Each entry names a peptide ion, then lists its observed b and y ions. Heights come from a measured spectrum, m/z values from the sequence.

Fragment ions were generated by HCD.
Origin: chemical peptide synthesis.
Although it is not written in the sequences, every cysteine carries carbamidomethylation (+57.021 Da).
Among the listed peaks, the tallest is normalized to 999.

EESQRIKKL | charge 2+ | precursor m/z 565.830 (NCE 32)
260.197 / 589 y2
436.787 / 280 y7^2
500.283 / 649 b8^2
501.309 / 140 y8^2
630.284 / 190 b5
871.463 / 999 b7
872.568 / 200 y7

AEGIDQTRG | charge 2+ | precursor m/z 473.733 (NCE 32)
201.087 / 300 b2
232.140 / 20 y2
258.108 / 200 b3
333.188 / 80 y3
461.247 / 260 y4
576.274 / 659 y5
689.358 / 100 y6
746.379 / 999 y7
875.422 / 30 y8

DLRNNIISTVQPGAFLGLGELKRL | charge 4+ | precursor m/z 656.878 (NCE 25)
132.102 / 38 y1
229.118 / 26 b2
307.156 / 13 b5^2
363.698 / 166 b6^2
406.252 / 26 y11^3
420.240 / 128 b7^2
457.610 / 141 y13^3
463.756 / 26 b8^2
500.296 / 13 y14^3
514.280 / 26 b9^2
563.814 / 38 b10^2
573.356 / 26 y10^2
596.012 / 26 y17^3
613.305 / 115 b5
627.844 / 26 b11^2
633.707 / 13 y18^3
637.385 / 38 y12^2
685.911 / 999 y13^2
726.389 / 269 b6
749.941 / 359 y14^2
799.475 / 90 y15^2
839.473 / 102 b7
849.999 / 77 y16^2
893.515 / 435 y17^2
926.505 / 38 b8
950.057 / 90 y18^2
1027.553 / 38 b9
1126.621 / 26 b10
1254.680 / 13 b11

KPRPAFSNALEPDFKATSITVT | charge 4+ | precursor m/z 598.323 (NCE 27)
120.066 / 340 y1
219.134 / 150 y2
320.182 / 10 y3
382.256 / 20 b3
392.727 / 10 b7^2
404.556 / 10 b11^3
449.748 / 80 b8^2
485.267 / 480 b9^2
541.809 / 460 b10^2
590.316 / 20 y11^2
606.330 / 999 b11^2
624.332 / 20 b17^3
653.343 / 80 b18^3
654.857 / 20 b12^2
691.037 / 20 b19^3
712.370 / 60 b13^2
724.720 / 80 b20^3
785.904 / 60 b14^2
849.952 / 20 b15^2
885.470 / 30 b16^2
898.489 / 30 b8
935.994 / 30 b17^2
969.526 / 60 b9
979.510 / 60 b18^2
1036.052 / 60 b19^2
1082.611 / 50 b10
1086.576 / 40 b20^2
1211.653 / 90 b11

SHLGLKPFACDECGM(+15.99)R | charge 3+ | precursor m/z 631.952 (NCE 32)
175.119 / 50 y1
225.098 / 999 b2
338.182 / 290 b3
367.221 / 20 b7^2
379.176 / 30 y3
395.204 / 50 b4
440.756 / 30 b8^2
472.157 / 10 y7^2
476.274 / 30 b9^2
508.288 / 70 b5
539.206 / 50 y4
556.289 / 10 b10^2
613.803 / 20 b11^2
629.736 / 100 y10^2
636.383 / 30 b6
668.249 / 70 y5
693.784 / 70 y11^2
778.836 / 120 y13^2
783.276 / 60 y6
835.378 / 180 y14^2
943.307 / 70 y7
951.541 / 10 b9
1014.344 / 50 y8
1161.412 / 20 y9
1258.465 / 190 y10